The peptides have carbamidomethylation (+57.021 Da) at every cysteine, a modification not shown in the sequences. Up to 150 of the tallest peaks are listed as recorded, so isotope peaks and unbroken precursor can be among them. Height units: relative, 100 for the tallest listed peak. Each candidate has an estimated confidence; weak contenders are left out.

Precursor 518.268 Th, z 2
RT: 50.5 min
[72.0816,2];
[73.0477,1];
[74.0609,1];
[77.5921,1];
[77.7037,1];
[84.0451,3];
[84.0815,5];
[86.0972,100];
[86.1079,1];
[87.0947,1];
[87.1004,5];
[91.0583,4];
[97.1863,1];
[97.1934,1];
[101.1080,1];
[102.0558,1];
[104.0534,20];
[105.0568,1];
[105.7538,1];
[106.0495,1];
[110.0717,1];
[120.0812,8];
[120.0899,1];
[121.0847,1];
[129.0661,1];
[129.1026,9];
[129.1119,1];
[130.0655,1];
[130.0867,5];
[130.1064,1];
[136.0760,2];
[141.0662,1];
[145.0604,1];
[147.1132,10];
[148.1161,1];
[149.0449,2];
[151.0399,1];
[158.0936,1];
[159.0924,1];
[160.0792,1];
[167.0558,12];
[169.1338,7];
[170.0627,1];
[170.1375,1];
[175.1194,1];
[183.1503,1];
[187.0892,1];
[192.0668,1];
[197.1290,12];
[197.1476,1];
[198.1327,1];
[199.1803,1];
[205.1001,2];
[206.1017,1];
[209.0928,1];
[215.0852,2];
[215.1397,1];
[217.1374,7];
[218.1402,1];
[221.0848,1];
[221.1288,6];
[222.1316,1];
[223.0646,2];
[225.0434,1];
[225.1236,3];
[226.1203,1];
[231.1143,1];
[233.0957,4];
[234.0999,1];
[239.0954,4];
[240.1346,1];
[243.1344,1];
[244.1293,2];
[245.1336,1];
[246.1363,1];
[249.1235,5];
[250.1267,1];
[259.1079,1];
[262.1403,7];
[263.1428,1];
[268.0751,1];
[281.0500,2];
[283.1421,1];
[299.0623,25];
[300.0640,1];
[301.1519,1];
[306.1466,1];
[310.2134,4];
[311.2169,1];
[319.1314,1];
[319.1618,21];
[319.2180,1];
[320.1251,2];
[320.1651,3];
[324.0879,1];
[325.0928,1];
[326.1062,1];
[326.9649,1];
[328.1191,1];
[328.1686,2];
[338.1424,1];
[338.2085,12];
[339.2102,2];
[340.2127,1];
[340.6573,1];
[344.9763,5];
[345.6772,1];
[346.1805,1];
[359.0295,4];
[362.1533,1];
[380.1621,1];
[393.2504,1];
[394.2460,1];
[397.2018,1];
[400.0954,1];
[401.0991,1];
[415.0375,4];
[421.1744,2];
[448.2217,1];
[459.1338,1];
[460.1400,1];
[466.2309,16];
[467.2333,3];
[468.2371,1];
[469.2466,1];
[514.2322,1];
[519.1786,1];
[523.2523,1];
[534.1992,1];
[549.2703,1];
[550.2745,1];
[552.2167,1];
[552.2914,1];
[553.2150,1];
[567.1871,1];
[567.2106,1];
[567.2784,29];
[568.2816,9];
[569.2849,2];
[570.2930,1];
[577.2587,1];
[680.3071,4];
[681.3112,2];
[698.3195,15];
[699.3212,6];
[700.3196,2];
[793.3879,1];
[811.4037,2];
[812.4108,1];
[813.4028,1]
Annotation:
mz,ion
147.1132,y_1 +K
262.1403,y_2 +D
319.1618,y_3 +G
466.2309,y_4 +F
567.2784,y_5 +T
698.3195,y_6 +M
811.4037,y_7 +L
225.1236,b_2 +[Gln->pyro-Glu]-QL
338.2085,b_3 +L
469.2466,b_4 +M
129.1026,y_1-H2O
130.0867,y_1-NH3
244.1293,y_2-H2O
301.1519,y_3-H2O
448.2217,y_4-H2O
549.2703,y_5-H2O
680.3071,y_6-H2O
340.6573,y_6-H2O 2+
793.3879,y_7-H2O
397.2018,y_7-H2O 2+
552.2914,b_5-H2O
84.0451,a_1
197.1290,a_2
310.2134,a_3
205.1001,int MT-CO
215.0852,int MT-H2O
217.1374,int LM-CO
221.1288,int TF-CO
231.1143,int TF-H2O
233.0957,int MT
245.1336,int LM
249.1235,int TF
306.1466,int TFG
320.1251,int FGD
328.1686,int LMT-H2O
346.1805,int LMT
362.1533,int MTF-H2O
380.1621,int MTF
421.1744,int TFGD
74.0609,imm. T
84.0815,imm. K-NH3
86.0972,imm. L/I
101.1080,imm. K
104.0534,imm. M
120.0812,imm. F
87.1004,imm. L/I iso1
105.0568,imm. M iso1
121.0847,imm. F iso1
148.1161,y_1 iso1
198.1327,a_2 iso1
206.1017,int MT-CO iso1
218.1402,int LM-CO iso1
222.1316,int TF-CO iso1
234.0999,int MT iso1
246.1363,int LM iso1
250.1267,int TF iso1
263.1428,y_2 iso1
311.2169,a_3 iso1
320.1651,y_3 iso1
339.2102,b_3 iso1
340.2127,b_3 iso2
467.2333,y_4 iso1
468.2371,y_4 iso2
550.2745,y_5-H2O iso1
568.2816,y_5 iso1
569.2849,y_5 iso2
570.2930,y_5 iso3
681.3112,y_6-H2O iso1
699.3212,y_6 iso1
700.3196,y_6 iso2
812.4108,y_7 iso1
Best match: [Gln->pyro-Glu]-QLLMTFGDK
Probability correct: 99%
Mods: cyclisation to pyroglutamate on the N-terminus | Formula: C47H74N10O14S | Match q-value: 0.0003 | Residues whose order the peaks leave open: Q1-L2

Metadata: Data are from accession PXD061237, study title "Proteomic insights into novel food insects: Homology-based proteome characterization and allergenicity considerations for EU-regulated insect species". Conditions of this sample: material: dried whole insect powder. The peptides result from digestion with trypsin. The mass spectrometer was Q Exactive HF.